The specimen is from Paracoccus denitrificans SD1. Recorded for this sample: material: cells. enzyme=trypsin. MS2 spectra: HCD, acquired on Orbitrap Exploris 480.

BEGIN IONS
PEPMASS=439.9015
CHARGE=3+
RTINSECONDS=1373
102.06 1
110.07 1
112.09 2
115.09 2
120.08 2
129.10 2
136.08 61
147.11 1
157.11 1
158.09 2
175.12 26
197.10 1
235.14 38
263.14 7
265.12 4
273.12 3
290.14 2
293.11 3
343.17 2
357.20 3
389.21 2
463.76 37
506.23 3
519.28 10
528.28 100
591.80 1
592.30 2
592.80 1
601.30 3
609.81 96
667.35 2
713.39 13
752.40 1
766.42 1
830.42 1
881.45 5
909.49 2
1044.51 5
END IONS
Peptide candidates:
  VYEGRPNIVDR	0.99
Molecular formula: C57H92N18O18 | Calculated mass: 1316.6837 Da | Error: -0.8 ppm | Matched intensity: 93% | Cleavages seen: 7 of 10 | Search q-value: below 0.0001 | Protein's organism: Paracoccus denitrificans
Ion assignments:
* 528.28 = y9++
* 609.81 = y10++
* 136.08 = immonium Y
* 235.14 = a2
* 463.76 = y8++
* 175.12 = y1
* 713.39 = y6
* 519.28 = y9-H2O++
* 263.14 = b2
* 265.12 = int YE-CO
* 357.20 = y6++
* 601.30 = y10-NH3++
* 293.11 = int YE
* 273.12 = y2-NH3
* 506.23 = int YEGR
* 343.17 = b6-NH3++
* 389.21 = y3
* 112.09 = immonium R-NH3
* 909.49 = y8-NH3
* 158.09 = y1-NH3
* 290.14 = y2
* 102.06 = immonium E
* 157.11 = y1-H2O